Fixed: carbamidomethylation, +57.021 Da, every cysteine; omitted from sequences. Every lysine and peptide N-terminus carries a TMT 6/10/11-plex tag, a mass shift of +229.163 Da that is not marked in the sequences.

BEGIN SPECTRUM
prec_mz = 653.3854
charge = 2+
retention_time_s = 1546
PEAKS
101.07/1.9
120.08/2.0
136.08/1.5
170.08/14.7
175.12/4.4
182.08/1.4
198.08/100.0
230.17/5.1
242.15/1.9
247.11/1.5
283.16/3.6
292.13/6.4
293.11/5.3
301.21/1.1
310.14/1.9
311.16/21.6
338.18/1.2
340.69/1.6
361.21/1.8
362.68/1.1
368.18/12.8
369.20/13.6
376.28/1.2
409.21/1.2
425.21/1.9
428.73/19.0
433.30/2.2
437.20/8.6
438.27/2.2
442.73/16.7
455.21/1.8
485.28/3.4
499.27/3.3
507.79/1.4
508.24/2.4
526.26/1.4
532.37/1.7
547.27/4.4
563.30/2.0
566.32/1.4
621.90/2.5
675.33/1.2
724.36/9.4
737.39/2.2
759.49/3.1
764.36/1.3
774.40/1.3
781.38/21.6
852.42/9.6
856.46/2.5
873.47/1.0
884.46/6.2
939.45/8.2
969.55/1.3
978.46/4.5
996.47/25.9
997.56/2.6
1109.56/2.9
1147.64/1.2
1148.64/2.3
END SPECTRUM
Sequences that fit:
1. MADGAVVGK	85%
Modified residues: only the fixed ones
Precursor mass error: +2.6 ppm
Intensity explained: 6%
Bonds covered: 6 of 8
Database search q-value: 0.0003
Cleavage: one end was not made by the enzyme
Assignments: 230.17 -> whole tag; 361.21 -> b1; 376.28 -> y1; 433.30 -> y2; 532.37 -> y3; 547.27 -> b3; 675.33 -> b5; 759.49 -> y6; 774.40 -> b6; 873.47 -> b7

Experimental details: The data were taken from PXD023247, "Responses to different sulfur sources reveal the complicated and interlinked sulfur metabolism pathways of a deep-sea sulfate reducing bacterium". This one is from Oceanidesulfovibrio marinus. Conditions of this sample: run type: fraction series; strain: CS1; material: cells. The enzyme used for digestion was trypsin. Instrument used: Q Exactive Plus. Fragmentation used: HCD.